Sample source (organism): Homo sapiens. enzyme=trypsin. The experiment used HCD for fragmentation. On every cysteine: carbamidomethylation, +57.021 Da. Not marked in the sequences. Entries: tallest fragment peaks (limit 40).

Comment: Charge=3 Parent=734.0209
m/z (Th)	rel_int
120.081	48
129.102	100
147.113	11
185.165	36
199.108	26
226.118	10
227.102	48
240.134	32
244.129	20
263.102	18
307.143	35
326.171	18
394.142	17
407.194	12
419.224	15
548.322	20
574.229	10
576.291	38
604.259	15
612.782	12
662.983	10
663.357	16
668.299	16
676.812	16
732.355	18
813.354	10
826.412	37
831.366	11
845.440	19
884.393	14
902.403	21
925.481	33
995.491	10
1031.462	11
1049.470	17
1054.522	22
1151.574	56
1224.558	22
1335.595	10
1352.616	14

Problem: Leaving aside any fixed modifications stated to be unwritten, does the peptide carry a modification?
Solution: No.

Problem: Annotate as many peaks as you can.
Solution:
y1-H2O: 129.102
y9: 1151.574
PE internal: 227.102
imm F: 120.081
y9^2: 576.291
y6: 826.412
y2: 307.143
y7: 925.481
b2-H2O: 240.134
PE-CO internal: 199.108
y8: 1054.522
b8: 902.403
y4: 548.322
DK internal: 244.129
PEV internal: 326.171
PEVYDK internal: 732.355
b9: 1049.470
PEVYD internal: 604.259
b8-H2O: 884.393
YDK internal: 407.194
y1: 147.113
b7: 831.366
b9-H2O: 1031.462
b7-H2O: 813.354

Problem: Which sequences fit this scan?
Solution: EKLGCQDAFPEVYDKICK 0.99
Another precursor seems to contribute: VIKDFMIQGGDFTRGDGTGGK, charge 3, m/z 733.70; its peaks: y5 419.224, y10 995.491, y13 1224.558, y14 1352.616